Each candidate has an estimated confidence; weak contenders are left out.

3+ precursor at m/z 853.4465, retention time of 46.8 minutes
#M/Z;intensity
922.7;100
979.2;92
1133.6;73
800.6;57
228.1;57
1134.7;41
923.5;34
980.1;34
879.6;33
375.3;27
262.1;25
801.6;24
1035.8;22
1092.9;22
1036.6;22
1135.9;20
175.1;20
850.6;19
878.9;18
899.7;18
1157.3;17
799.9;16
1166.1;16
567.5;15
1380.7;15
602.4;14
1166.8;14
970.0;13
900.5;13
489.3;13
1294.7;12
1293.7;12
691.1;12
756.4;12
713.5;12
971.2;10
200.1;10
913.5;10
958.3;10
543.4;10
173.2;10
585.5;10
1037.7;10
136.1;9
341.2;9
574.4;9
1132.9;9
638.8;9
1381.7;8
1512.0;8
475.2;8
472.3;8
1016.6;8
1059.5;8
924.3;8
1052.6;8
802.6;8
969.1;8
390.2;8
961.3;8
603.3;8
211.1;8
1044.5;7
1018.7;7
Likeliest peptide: VQFNIISGTSMSC[+57.0215]PHVSGLAALLR
ID confidence: high
Formula: C111H184N32O33S2 | Monoisotopic mass: 2557.3145 Da | Error: +1.2 ppm | Share of listed intensity explained: 72% | Backbone bonds with an ion: 17 of 23 | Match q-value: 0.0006 | Order not fixed by the main ion series: V1-Q2, P14-H15, S17-L19, A21-L23
Ions assigned:
175.1  y1
200.1  a2
211.1  b2-NH3
228.1  b2
375.3  b3
472.3  y4
489.3  b4
543.4  y5
567.5  y11^2 or y16^3
574.4  a5
602.4  b5
603.3  b5+i
691.1  y13^2 or y20^3
713.5  y7 or b13^2
756.4  y14^2
799.9  y15^2
800.6  y8
801.6  y8+i
850.6  y16^2
878.9  y17^2
899.7  y9
900.5  y9+i
913.5  y18-H2O^2
922.7  y18^2
970.0  y19-H2O^2
979.2  y19^2
1018.7  y10-H2O
1035.8  y20^2
1044.5  b20^2
1092.9  y21^2
1133.6  y11
1134.7  y11+i
1157.3  y22-H2O^2
1166.1  y22^2
1293.7  y12
1294.7  y12+i
1380.7  y13
1381.7  y13+i
1512.0  y14

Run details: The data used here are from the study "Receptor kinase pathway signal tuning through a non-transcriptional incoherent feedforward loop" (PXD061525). Derived from Arabidopsis thaliana. The study asks how CLE45 peptide signalling through the receptor kinase BAM3 regulates its downstream effector MAKR5 in Arabidopsis vascular development. MAKR5-GFP was immunoprecipitated from wild-type or bam3-2 backgrounds after mock or CLE45 treatment in three experiments (roots, seedlings, VISUAL-assay cotyledons). Interactors and MAKR5 phosphorylation were analysed by LC-MS/MS. Anti-GFP immunoprecipitation of MAKR5-GFP, SDS-PAGE, in-gel trypsin digestion (5 lane slices for shotgun, or MAKR5 band for phospho analysis); nano-LC C18 on an Orbitrap Fusion, DDA top speed, HCD, ion-trap MS2. The sample: treatment: CLE45 peptide; material: cotyledons (VISUAL assay); dose: 100 nM; time: 30 min treatment; extract: anti-GFP immunoprecipitate, MAKR5 gel band 60-100 kDa. The peptides come from proteins digested with trypsin. The peptides were measured on Orbitrap Fusion. Fragment masses are of low resolution, good to about 0.5 m/z.